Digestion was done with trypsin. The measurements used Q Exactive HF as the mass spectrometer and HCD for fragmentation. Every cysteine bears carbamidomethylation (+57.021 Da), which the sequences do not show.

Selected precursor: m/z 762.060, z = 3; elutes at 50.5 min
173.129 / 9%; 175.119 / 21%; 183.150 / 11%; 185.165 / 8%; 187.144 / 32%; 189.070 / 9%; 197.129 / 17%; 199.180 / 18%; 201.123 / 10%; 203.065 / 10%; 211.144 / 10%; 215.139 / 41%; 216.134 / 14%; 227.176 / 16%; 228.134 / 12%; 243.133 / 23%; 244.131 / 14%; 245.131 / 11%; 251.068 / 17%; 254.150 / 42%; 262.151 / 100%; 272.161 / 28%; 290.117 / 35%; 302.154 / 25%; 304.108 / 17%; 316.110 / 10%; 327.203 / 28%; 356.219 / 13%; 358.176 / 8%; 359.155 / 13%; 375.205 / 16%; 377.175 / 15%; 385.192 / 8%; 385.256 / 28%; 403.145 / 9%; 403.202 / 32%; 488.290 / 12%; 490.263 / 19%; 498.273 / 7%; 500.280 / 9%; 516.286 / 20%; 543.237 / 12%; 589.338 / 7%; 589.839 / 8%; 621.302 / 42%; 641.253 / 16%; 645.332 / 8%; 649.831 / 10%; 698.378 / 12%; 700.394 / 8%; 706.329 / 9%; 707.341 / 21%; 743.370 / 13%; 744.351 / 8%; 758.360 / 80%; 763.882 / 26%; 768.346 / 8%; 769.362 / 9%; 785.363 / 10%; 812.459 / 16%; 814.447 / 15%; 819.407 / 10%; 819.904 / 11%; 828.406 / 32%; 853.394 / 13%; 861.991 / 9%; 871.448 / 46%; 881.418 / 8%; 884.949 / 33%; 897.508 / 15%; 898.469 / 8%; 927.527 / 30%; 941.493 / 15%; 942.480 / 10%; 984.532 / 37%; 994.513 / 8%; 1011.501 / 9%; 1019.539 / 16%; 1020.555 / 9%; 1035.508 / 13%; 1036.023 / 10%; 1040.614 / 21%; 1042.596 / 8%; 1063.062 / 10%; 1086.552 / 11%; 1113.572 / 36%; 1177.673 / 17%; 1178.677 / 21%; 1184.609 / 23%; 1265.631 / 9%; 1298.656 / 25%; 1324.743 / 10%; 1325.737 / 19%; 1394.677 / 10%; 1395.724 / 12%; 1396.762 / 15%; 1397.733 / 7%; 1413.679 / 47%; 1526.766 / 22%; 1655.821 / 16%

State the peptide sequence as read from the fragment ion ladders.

The precursor at m/z 762.060 with charge 3+ has a neutral mass of 2283.158 Da.

y series, read from the C-terminus, beginning at water plus a proton (19.018):
y1 175.119: +156.101 = R
y2 262.151: +87.032 = S
y3 377.175: +115.024 = D
y4 490.263: +113.088 = L/I
y5 621.302: +131.039 = M
y6 758.360: +137.058 = H
y7 871.448: +113.088 = L/I
y8 984.532: +113.084 = L/I
y9 1113.572: +129.040 = E
y10 1184.609: +71.037 = A
y11 1298.656: +114.047 = N
y12 1413.679: +115.023 = D
y13 1526.766: +113.087 = L/I
y14 1655.821: +129.055 = E
Last y ion to MH+: 628.34 = an unassigned stretch

The b-ion series, read from the N-terminus, with a start of 1.007 (one proton):
b2 215.139: +214.132 = tentatively L/I + T, order unknown
b3 272.161: +57.022 = G
b4 403.202: +131.041 = M
b5 516.286: +113.084 = L/I

Joining the ladders at b 516.286 and y 1655.821: 113.07 = L/I

Reading, N- to C-terminus: (214.132 Da)GMLLELDNAELLHMLDSR (unresolved stretches are given as masses). Leu and Ile weigh the same, so both are written L.

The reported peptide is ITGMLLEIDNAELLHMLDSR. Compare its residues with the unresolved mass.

The gap of 214.132 is IT, calculated 214.132.
Whole peptide: calculated 2283.160 Da, measured 2283.158.

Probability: 99%
Ion assignments: 175.119: y1 | 187.144: a2 | 189.070: internal GM | 197.129: b2-H2O | 199.180: internal LL-CO | 203.065: internal DS | 215.139: b2 | 227.176: internal LL | 243.133: internal LE | 245.131: internal ML | 254.150: b3-H2O | 262.151: y2 | 272.161: b3 | 290.117: internal TGM | 302.154: y5-H2O 2+ | 356.219: internal LLE | 375.205: a4 | 377.175: y3 | 385.192: b4-H2O | 403.202: b4 | 488.290: a5 | 490.263: y4 | 498.273: b5-H2O | 516.286: b5 | 621.302: y5 | 649.831: y11 2+ | 707.341: y12 2+ | 758.360: y6 | 763.882: y13 2+ | 819.407: y14-H2O 2+ | 819.904: y14-NH3 2+ | 828.406: y14 2+ | 871.448: y7 | 884.949: y15 2+ | 941.493: y16 2+ | 984.532: y8 | 1113.572: y9 | 1184.609: y10 | 1298.656: y11 | 1395.724: b13-H2O | 1413.679: y12 | 1526.766: y13 | 1655.821: y14